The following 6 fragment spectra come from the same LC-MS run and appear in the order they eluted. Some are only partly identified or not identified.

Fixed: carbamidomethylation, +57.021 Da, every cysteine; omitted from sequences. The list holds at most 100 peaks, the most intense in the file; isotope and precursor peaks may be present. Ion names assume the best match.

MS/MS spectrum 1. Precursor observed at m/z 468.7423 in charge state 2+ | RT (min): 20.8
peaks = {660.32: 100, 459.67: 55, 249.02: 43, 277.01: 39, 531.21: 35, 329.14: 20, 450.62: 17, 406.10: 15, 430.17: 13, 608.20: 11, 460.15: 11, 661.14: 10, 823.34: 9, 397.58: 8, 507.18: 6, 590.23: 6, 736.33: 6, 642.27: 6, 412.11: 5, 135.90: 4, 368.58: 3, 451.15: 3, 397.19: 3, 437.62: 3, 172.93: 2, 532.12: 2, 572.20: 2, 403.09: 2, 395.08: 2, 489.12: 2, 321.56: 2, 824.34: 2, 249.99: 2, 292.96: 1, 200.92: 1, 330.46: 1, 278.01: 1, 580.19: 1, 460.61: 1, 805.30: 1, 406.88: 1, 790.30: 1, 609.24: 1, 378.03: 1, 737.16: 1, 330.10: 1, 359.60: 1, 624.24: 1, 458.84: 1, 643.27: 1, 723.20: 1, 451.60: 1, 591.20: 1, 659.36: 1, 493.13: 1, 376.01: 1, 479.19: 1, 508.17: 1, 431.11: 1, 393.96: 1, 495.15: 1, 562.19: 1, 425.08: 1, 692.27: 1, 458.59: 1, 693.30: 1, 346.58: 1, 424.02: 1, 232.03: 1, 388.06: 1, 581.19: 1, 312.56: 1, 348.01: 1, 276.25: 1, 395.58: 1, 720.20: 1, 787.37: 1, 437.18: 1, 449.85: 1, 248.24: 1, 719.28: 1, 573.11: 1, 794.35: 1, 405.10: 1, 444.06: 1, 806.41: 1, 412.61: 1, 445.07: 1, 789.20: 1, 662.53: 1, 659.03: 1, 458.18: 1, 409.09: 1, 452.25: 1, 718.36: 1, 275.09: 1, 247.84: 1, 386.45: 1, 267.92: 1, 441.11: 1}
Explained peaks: 329.14 = y_3 +PGR, 430.17 = y_4 +T, 531.21 = y_5 +T, 660.32 = y_6 +E, 823.34 = y_7 +Y, 277.01 = b_2 +IY, 406.10 = b_3 +E, 507.18 = b_4 +T, 608.20 = b_5 +T, 642.27 = y_6-H2O, 403.09 = y_7-H2O²⁺, 590.23 = b_5-H2O, 249.02 = a_2, 459.67 = prec-H2O²⁺, 135.90 = imm(Y), 431.11 = y_4 13C, 508.17 = b_4 13C, 532.12 = y_5 13C, 591.20 = b_5-H2O 13C, 609.24 = b_5 13C, 643.27 = y_6-H2O 13C, 661.14 = y_6 13C, 824.34 = y_7 13C
Candidates, best first:
- IYETTPGR (very likely)
Modified residues: none
Explained intensity: 78%
Bonds covered: 5 of 7
Observed mass: 935.470 Da

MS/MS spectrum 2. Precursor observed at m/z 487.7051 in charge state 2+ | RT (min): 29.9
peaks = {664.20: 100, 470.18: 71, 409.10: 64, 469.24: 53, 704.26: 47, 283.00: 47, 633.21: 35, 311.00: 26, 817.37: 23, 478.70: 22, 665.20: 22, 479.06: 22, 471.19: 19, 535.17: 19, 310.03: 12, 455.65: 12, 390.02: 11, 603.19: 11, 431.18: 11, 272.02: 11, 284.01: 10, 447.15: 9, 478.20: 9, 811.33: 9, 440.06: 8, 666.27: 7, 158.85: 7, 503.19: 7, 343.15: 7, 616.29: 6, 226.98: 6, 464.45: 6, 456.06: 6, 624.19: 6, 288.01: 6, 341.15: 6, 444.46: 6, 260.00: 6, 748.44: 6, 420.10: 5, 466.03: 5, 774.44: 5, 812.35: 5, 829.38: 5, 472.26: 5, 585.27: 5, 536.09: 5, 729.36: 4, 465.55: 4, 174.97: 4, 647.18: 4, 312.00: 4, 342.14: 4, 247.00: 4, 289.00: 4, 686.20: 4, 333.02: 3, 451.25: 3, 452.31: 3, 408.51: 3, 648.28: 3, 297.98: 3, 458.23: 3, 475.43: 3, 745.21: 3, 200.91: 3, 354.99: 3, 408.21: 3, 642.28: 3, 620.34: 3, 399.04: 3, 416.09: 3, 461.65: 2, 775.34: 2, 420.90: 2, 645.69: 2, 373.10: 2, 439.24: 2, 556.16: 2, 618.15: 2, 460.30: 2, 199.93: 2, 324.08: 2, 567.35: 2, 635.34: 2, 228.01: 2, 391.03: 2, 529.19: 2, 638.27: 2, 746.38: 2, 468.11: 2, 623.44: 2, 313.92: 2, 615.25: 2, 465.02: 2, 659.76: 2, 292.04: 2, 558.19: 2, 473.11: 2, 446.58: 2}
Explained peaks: 174.97 = y_1 +R, 420.10 = y_3 +MN, 535.17 = y_4 +D, 664.20 = y_5 +E, 811.33 = y_6 +F, 311.00 = b_2 +YF, 440.06 = b_3 +E, 686.20 = b_5 +DM, 272.02 = y_2-NH3, 283.00 = a_2, 478.70 = prec-H2O²⁺, 536.09 = y_4 13C, 665.20 = y_5 13C, 812.35 = y_6 13C
Candidates, best first:
- YFEDMNR (likely)
Observed mass: 973.396 Da

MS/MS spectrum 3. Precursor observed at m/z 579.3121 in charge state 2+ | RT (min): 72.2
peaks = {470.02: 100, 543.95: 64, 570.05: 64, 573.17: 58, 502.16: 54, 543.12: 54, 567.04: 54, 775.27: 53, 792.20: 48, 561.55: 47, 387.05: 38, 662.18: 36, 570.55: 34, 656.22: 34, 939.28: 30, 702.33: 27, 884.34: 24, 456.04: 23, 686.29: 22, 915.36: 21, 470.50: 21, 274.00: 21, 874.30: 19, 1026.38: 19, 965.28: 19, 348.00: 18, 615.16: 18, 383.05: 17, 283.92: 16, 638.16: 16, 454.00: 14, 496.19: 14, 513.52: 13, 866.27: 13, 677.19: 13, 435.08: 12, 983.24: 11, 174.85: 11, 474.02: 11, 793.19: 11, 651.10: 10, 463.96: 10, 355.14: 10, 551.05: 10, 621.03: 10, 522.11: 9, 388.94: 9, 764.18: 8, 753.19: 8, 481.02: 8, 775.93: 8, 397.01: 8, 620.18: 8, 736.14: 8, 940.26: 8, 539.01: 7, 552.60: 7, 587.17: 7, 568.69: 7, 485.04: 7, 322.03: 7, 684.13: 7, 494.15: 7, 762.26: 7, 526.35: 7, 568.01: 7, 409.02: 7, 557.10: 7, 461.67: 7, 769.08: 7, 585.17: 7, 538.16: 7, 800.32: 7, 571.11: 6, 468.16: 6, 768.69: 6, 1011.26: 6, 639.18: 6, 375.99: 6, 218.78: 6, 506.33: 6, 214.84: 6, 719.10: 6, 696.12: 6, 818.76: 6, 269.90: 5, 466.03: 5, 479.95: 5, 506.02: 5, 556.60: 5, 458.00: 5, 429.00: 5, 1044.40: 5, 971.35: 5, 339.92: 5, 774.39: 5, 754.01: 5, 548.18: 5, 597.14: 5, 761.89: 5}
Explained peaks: 174.85 = y_1 +R, 274.00 = y_2 +V, 387.05 = y_3 +L, 502.16 = y_4 +D, 573.17 = y_5 +A, 686.29 = y_6 +L, 800.32 = y_7 +N, 915.36 = y_8 +D, 585.17 = b_5, 656.22 = b_6 +A, 884.34 = b_8 +DL, 983.24 = b_9 +V, 454.00 = b_4-H2O, 638.16 = b_6-H2O, 753.19 = b_7-H2O, 866.27 = b_8-H2O, 965.28 = b_9-H2O, 570.05 = prec-H2O²⁺, 754.01 = b_7-H2O 13C
Candidates, best first:
- EIDNLADLVR (near certain)
Modified residues: none
Explained intensity: 28%
Bonds covered: 8 of 9
Observed mass: 1156.610 Da

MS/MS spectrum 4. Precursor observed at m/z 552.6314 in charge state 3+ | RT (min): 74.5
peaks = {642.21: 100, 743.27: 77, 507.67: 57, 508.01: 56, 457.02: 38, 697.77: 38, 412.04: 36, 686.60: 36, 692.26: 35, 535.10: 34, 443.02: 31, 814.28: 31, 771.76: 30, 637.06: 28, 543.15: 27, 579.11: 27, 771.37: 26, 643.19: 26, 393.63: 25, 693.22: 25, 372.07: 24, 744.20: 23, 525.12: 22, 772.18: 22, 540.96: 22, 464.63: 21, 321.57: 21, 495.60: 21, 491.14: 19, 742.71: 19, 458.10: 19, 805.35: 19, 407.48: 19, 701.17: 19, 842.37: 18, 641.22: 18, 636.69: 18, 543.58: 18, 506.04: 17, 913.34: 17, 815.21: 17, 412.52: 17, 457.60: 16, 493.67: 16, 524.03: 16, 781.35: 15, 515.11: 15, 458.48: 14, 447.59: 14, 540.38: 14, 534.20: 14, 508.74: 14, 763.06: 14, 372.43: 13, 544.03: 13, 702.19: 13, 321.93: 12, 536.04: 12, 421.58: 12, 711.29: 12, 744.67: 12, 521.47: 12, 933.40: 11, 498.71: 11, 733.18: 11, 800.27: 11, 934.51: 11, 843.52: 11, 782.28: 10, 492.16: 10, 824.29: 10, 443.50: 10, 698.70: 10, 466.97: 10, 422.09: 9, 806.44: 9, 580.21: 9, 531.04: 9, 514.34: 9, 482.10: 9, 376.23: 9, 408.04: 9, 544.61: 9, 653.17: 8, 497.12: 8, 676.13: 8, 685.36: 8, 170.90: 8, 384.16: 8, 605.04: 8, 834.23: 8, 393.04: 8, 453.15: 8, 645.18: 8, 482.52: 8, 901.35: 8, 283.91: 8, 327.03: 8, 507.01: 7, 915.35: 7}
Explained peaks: 642.21 = y_6, 743.27 = y_7 +T, 372.07 = y_7²⁺, 842.37 = y_8 +V, 421.58 = y_8²⁺, 637.06 = y_12²⁺, 763.06 = y_14²⁺ +DH, 384.16 = b_3 +MDH, 701.17 = b_6 +AVF, 814.28 = b_7 +I, 913.34 = b_8 +V, 457.02 = b_8²⁺, 507.67 = b_9²⁺ +T, 412.04 = y_4-H2O, 643.19 = y_6 13C, 744.20 = y_7 13C, 815.21 = b_7 13C, 843.52 = y_8 13C
Candidates, best first:
- MDHAVFIVTPDVALK (likely)
Observed mass: 1654.872 Da

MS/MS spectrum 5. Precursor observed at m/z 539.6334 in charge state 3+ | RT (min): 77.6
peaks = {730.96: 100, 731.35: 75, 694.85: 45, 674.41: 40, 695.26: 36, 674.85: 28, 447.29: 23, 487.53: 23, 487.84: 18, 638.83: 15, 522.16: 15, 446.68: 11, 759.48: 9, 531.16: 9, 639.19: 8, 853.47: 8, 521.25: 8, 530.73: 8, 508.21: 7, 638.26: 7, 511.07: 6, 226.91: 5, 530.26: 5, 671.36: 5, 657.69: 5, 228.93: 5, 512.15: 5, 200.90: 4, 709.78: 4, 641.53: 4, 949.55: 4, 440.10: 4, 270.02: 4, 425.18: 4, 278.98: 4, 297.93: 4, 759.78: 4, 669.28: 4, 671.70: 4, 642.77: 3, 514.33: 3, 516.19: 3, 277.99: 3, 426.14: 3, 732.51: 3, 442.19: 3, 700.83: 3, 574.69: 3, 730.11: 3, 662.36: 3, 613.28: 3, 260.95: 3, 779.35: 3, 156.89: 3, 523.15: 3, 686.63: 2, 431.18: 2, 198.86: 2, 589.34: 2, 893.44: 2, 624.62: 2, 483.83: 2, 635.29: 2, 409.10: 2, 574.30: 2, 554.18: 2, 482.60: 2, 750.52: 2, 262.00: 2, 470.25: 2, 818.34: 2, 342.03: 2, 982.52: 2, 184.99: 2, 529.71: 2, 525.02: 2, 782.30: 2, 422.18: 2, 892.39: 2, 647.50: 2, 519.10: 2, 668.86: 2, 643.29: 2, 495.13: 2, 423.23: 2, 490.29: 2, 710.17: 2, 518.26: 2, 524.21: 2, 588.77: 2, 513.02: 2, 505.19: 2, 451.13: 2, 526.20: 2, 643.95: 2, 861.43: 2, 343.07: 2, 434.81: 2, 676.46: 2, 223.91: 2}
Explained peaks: no assignments
Candidates, best first: unknown
Observed mass: 1615.878 Da

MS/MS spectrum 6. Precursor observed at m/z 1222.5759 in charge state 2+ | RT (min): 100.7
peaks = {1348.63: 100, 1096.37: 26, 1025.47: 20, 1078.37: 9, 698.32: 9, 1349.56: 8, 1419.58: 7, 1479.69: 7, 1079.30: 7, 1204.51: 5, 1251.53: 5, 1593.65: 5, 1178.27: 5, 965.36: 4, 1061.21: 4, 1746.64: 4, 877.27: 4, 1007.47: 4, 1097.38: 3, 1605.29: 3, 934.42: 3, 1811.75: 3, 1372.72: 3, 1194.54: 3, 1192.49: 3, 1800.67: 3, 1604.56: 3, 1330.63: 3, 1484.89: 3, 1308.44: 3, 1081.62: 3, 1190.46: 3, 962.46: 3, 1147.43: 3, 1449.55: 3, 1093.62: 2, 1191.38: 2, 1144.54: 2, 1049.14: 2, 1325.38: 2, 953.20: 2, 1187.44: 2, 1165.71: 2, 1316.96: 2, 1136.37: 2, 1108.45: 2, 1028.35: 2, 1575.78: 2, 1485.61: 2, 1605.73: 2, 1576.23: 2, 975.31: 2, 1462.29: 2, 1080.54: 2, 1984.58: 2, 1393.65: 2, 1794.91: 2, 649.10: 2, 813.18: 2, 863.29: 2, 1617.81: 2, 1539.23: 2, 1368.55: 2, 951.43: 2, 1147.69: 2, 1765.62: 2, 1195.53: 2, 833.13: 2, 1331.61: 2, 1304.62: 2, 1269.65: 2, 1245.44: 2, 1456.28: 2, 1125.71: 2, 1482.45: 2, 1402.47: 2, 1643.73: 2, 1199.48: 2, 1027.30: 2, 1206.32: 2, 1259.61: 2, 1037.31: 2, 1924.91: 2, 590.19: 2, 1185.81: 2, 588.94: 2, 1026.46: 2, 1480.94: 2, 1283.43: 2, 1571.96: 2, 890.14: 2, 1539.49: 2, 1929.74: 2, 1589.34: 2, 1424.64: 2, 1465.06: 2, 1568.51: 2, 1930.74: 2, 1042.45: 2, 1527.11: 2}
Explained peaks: 698.32 = y_6, 1025.47 = y_9 +PDD, 1251.53 = y_11 +PE, 1348.63 = y_12 +P, 1479.69 = y_13 +M, 1593.65 = y_14 +N, 1811.75 = y_16 +SM, 965.36 = b_9, 1096.37 = b_10 +M, 1419.58 = b_13 +PPE, 1746.64 = b_16 +PDD, 1007.47 = y_9-H2O, 1330.63 = y_12-H2O, 1078.37 = b_10-H2O, 1026.46 = y_9 13C, 1097.38 = b_10 13C, 1349.56 = y_12 13C
Candidates, best first:
- ASIVDFSMNMPPEPDDPELIAR (near certain)
Modified residues: none
Explained intensity: 54%
Bonds covered: 7 of 21
Observed mass: 2443.137 Da

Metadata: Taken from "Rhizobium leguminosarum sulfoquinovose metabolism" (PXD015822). Species: Rhizobium cf. leguminosarum. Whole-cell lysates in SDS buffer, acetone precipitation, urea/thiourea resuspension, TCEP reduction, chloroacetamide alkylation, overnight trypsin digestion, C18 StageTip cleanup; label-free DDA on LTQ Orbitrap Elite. Proteolytic enzyme: trypsin. How were the spectra acquired? On LTQ Orbitrap Elite, using CID. Fragment m/z values are accurate only to about 0.5.